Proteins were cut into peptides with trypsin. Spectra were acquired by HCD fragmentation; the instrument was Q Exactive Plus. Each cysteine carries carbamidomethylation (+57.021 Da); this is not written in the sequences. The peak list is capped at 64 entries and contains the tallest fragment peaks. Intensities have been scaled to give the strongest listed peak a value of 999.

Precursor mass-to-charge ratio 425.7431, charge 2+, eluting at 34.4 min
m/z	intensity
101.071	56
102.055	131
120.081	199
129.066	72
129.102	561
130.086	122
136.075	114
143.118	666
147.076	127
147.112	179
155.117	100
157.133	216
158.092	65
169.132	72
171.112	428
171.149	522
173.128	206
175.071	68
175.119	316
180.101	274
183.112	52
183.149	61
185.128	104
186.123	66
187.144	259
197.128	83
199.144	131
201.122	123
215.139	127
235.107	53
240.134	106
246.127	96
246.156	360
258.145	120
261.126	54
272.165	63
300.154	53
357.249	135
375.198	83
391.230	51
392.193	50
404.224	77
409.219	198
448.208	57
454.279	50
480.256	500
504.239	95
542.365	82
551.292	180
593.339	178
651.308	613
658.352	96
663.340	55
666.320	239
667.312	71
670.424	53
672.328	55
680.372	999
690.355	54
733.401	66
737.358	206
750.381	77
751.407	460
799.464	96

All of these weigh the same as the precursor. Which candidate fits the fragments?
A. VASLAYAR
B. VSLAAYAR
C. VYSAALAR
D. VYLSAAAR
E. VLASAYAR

Choose A, VASLAYAR. Matched b and y ions per candidate: 9 for A, 6 for B, 3 for C, 3 for D and 5 for E.

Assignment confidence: 99%
Peaks accounted for: 175.119 (y(1) +R); 246.156 (y(2) +A); 409.219 (y(3) +Y); 480.256 (y(4) +A); 593.339 (y(5) +L); 680.372 (y(6) +S); 751.407 (y(7) +A); 171.112 (b(2) +VA); 258.145 (b(3) +S); 158.092 (y(1)-NH3); 392.193 (y(3)-NH3); 663.340 (y(6)-NH3); 733.401 (y(7)-H2O); 240.134 (b(3)-H2O); 658.352 (b(7)-H2O); 143.118 (a(2)); 157.133 (int(LA-CO)); 173.128 (int(SL-CO)); 183.112 (int(SL-H2O)); 185.128 (int(LA)); 201.122 (int(SL)); 235.107 (int(AY)); 136.075 (Imm-Y)